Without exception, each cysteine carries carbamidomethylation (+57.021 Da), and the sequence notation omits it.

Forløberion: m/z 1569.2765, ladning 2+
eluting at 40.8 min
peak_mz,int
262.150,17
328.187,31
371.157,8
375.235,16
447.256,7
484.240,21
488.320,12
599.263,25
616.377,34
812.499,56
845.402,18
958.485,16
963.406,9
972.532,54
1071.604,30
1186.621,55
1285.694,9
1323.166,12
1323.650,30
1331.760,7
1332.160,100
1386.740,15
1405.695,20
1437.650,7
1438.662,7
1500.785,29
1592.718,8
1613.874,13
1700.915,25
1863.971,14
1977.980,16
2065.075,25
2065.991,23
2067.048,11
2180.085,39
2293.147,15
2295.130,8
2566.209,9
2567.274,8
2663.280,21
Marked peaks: y2+ (262.150); y3+ (375.235); y4+ (488.320); y6+ (616.377); y8+ (812.499); y9+ (972.532); y10+ (1071.604); y11+ (1186.621); y12+ (1285.694); y13+ (1386.740); y14+ (1500.785); y15+ (1613.874); y16+ (1700.915); y17+ (1863.971); y19+ (2065.991); y20+ (2180.085); y21+ (2293.147); y24+ (2566.209); y25+ (2663.280); y25++ (1332.160); y26++ (1405.695); b3+ (328.187); b8+ (845.402); b9+ (958.485); b13+ (1437.650); y25-H2O++ (1323.166); y25-NH3++ (1323.650); int(PGSE) (371.157); int(PGSEL) (484.240); b13+ isotope (1438.662)
Plausible peptides: {"IDVFPGSELNSN[+0.9840]YSLNTVDVCPVGALLSR": "70%", "IDVFPGSELN[+0.9840]SNYSLNTVDVCPVGALLSR": "25%"}
Localization is not certain.
Protein: NADH dehydrogenase I, G subunit (MXAN_2728, Q1D8S8)
Species: Myxococcus xanthus
Neutral mass: 3136.538 Da

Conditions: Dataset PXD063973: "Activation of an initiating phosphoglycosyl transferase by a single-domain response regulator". Sample source (organism): Myxococcus xanthus DK 1622. Sample details: strain: DK1622 background; material: cells. The protease used was trypsin. Mass spectrometer Orbitrap Exploris 480, fragmentation HCD.